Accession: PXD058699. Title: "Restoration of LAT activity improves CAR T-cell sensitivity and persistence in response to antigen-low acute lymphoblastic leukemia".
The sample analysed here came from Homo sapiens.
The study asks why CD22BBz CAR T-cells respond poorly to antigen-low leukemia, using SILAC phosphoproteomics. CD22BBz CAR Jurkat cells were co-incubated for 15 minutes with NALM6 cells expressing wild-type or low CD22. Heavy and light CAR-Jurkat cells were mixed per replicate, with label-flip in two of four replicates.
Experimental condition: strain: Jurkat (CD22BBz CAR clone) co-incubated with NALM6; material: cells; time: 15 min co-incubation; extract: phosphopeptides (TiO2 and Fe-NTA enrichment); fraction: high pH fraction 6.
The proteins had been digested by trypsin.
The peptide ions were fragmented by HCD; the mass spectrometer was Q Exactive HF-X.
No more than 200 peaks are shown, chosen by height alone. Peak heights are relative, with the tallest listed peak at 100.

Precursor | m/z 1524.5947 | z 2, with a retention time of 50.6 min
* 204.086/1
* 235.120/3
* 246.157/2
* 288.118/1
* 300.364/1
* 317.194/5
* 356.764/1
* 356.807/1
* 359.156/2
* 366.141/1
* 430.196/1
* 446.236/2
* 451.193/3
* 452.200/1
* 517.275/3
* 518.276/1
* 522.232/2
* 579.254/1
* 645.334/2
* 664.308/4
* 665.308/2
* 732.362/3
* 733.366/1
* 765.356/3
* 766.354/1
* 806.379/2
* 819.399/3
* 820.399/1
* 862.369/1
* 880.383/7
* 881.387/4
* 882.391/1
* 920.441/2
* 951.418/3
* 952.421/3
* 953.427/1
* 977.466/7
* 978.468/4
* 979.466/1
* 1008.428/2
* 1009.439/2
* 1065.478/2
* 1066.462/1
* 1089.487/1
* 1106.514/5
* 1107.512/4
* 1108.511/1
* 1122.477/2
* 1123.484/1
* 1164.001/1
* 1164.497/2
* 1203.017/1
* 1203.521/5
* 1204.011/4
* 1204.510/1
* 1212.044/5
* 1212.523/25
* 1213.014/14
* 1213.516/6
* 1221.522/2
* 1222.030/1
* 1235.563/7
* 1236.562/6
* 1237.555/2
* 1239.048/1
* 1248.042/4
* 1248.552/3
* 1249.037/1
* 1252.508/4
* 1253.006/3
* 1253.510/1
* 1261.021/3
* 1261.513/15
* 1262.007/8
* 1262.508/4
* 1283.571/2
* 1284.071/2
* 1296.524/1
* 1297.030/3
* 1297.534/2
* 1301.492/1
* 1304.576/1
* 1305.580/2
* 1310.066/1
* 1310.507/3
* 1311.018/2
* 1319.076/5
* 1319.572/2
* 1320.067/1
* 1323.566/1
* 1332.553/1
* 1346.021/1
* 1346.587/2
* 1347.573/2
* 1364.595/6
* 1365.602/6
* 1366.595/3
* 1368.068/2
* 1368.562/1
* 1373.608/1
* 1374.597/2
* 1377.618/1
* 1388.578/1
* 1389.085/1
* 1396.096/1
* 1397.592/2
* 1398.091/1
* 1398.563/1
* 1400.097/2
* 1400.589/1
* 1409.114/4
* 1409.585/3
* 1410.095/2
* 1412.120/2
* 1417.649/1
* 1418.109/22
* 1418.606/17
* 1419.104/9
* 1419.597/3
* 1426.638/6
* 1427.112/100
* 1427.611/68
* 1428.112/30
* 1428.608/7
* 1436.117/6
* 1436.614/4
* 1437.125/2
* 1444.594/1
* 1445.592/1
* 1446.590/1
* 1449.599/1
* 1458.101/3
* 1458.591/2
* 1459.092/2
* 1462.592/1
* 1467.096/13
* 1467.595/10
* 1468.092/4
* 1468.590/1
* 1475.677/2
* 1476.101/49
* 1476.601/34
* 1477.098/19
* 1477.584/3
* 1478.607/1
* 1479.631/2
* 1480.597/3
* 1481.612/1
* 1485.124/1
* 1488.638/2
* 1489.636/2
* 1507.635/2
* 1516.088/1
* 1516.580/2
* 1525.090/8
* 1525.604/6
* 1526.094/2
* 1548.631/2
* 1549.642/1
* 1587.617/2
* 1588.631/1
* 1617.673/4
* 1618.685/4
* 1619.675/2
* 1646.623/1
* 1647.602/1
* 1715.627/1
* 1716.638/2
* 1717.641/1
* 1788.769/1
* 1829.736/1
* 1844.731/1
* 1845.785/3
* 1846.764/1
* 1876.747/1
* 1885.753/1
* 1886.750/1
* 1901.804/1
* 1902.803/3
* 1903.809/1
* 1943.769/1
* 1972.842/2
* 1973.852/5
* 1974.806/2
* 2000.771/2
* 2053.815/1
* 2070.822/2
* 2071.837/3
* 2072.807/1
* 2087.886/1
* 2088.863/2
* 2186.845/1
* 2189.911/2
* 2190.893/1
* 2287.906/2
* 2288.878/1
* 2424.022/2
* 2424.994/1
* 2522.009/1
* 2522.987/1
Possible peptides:
  SEAAAPHTDAGGGLS(ph)S(ph)DEEEGTSSQAEAAR | 0.99
Modifications: phosphorylation on S15 and phosphorylation on S16; Molecular formula: C113H180N36O59P2; Mass error: +2.7 ppm; Share of listed intensity explained: 19%; Cleavages seen: 23 of 29; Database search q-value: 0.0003; Organism: Homo sapiens
Labelled peaks: 246.157 = y2+; 317.194 = y3+; 446.236 = y4+; 517.275 = y5+; 645.334 = y6+; 732.362 = y7+; 819.399 = y8+; 920.441 = y9+; 977.466 = y10+; 1106.514 = y11+; 1364.595 = y13+; 1479.631 = y14+; 1646.623 = y15+; 288.118 = b3+; 359.156 = b4+; 430.196 = b5+; 664.308 = b7+; 765.356 = b8+; 880.383 = b9+; 951.418 = b10+; 1008.428 = b11+; 1122.477 = b13+; 1235.563 = b14+; 1089.487 = y11-NH3+; 1346.587 = y13-H2O+; 1347.573 = y13-NH3+; 1462.592 = y14-NH3+; 1548.631 = y15-H3PO4+; 1885.753 = y18-H3PO4+; 2070.822 = y21-H3PO4+; 1261.021 = y25-H3PO4++; 1301.492 = y25-NH3++; 1296.524 = y26-H3PO4++; 862.369 = b9-H2O+; 1304.576 = b15-H3PO4+; 1516.088 = precursor-NH3++; 451.193 = int(PHTD); 522.232 = int(PHTDA); 579.254 = int(PHTDAG); 452.200 = int(PHTD) isotope; 518.276 = y5+ isotope; 665.308 = b7+ isotope; 733.366 = y7+ isotope; 766.354 = b8+ isotope; 820.399 = y8+ isotope; 881.387 = b9+ isotope; 882.391 = b9+ 2nd isotope; 952.421 = b10+ isotope; 953.427 = b10+ 2nd isotope; 978.468 = y10+ isotope; 979.466 = y10+ 2nd isotope; 1009.439 = b11+ isotope; 1107.512 = y11+ isotope; 1108.511 = y11+ 2nd isotope; 1123.484 = b13+ isotope; 1236.562 = b14+ isotope; 1237.555 = b14+ 2nd isotope; 1297.030 = y26-H3PO4++ isotope; 1297.534 = y26-H3PO4++ 2nd isotope; 1305.580 = b15-H3PO4+ isotope; 1365.602 = y13+ isotope; 1366.595 = y13+ 2nd isotope; 1516.580 = precursor-NH3++ isotope; 1549.642 = y15-H3PO4+ isotope; 1886.750 = y18-H3PO4+ isotope; 2071.837 = y21-H3PO4+ isotope